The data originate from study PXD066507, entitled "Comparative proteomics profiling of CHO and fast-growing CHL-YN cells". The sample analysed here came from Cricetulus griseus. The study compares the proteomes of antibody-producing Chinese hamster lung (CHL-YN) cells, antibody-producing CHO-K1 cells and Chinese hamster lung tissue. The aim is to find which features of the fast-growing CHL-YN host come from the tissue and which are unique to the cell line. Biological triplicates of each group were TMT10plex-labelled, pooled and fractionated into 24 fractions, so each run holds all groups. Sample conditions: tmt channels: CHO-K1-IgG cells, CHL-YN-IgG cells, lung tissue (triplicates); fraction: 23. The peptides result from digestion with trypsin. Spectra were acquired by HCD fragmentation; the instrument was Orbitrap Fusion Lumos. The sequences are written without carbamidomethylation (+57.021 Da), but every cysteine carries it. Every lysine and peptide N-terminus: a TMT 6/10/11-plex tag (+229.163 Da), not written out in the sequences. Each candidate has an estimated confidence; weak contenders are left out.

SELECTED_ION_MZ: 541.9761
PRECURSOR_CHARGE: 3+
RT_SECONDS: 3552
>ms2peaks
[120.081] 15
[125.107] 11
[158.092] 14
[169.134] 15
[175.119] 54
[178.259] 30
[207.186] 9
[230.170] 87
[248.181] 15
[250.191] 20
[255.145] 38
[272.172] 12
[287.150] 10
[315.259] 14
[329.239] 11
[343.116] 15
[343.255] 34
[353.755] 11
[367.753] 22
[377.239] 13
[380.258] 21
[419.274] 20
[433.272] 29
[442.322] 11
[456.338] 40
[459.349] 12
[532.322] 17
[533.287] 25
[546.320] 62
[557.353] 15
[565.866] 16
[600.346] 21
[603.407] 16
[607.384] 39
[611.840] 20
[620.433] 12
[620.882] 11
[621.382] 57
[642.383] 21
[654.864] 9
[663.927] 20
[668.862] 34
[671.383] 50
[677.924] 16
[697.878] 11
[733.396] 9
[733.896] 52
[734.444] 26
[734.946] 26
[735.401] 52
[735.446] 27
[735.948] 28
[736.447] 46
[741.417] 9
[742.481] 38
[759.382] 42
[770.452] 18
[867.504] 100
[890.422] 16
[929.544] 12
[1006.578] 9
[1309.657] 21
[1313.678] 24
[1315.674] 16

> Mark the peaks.
175.119 is y1 | 533.287 is y4 | 759.382 is y6 | 890.422 is y7 | 377.239 is b1 | 367.753 is b2++ | 433.272 is b3++ | 546.320 is b5++ | 611.840 is b6++ | 668.862 is b7++ | 158.092 is y1-NH3 | 120.081 is immonium F | 230.170 is tag ion

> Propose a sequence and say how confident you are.
FKMPEMNIR
Est. probability: 0.99
Probable co-eluting peptide: ILFRPVASQLPR/3 at m/z 542.67, with 272.172 is y2 | 456.338 is b2 | 600.346 is y5 | 603.407 is b3 | 671.383 is y6 | 770.452 is y7 | 867.504 is y8